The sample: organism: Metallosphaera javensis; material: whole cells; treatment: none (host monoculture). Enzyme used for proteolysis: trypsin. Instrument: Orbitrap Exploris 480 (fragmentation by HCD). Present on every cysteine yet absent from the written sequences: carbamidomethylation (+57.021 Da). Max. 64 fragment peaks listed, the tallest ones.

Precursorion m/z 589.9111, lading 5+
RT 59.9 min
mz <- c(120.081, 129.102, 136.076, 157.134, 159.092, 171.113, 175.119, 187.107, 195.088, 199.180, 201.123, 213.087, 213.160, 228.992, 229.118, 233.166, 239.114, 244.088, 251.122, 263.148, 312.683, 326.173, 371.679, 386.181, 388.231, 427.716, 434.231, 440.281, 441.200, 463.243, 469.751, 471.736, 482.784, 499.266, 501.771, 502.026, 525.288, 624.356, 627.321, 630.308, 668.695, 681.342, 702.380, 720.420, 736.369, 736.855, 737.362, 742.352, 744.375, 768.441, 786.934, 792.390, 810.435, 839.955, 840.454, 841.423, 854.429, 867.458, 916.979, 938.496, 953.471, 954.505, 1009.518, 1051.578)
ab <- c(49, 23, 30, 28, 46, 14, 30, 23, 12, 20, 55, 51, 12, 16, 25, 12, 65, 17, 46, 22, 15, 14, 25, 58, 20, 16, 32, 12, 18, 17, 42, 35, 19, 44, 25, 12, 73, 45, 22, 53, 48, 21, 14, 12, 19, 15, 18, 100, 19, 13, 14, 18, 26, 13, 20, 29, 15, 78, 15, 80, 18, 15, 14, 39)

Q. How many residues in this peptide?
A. Number of residues: 26.

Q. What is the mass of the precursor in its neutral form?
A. The calculation (m/z − 1.00728) × 5 returns 2944.519 Da.

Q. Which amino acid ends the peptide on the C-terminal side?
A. R, that is, arginine.

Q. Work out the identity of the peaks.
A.
175.119,y1
388.231,y3
525.288,y4
263.148,y4 2+
624.356,y5
312.683,y5 2+
810.435,y6
867.458,y7
434.231,y7 2+
938.496,y8
469.751,y8 2+
1051.578,y9
839.955,y15 2+
668.695,y18 3+
702.380,y19 3+
239.114,b2
386.181,b3
499.266,b4
627.321,b5
742.352,b6
371.679,b6 2+
841.423,b7
471.736,b8 2+
201.123,int. VT
213.087,int. PD
213.160,int. VL
229.118,int. DL
326.173,int. PDL
441.200,int. PDLD
120.081,F immonium
159.092,W immonium
840.454,y15 2+ 13C

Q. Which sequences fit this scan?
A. THFIQDVTPDLDGKEVVLAGWVHNVR, confident